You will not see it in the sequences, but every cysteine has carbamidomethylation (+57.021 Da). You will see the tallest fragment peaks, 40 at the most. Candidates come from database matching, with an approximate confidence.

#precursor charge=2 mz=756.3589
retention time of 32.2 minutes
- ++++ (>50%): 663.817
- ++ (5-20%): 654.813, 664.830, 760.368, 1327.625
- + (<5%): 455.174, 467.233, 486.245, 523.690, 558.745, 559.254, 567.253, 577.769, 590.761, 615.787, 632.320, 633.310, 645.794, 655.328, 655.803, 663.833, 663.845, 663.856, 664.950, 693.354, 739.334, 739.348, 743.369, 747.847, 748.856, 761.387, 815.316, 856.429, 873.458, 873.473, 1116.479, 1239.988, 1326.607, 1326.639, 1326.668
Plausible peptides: {"GQPIY(ph)IQFSNHK": "fairly confident, 90%"}
PTMs: phosphorylation on Y5
Chemical formula: C66H99N18O21P
Precursor error: +4.1 ppm
Taxon: Homo sapiens
Measured neutral mass: 1510.703 Da
Assignments: 467.233 is y4-H2O, 558.745 is y8^2, 632.320 is y5, 654.813 is y10-H2O^2, 663.817 is y10^2, 747.847 is p-NH3^2, 760.368 is y6, 856.429 is y7-NH3, 873.458 is y7, 1116.479 is y8, 1326.639 is y10

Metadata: Origin (species): Homo sapiens. The sample: strain: HEK293T; material: cell lysate; extract: TiO2 phosphopeptide enrichment. The proteins had been digested by trypsin.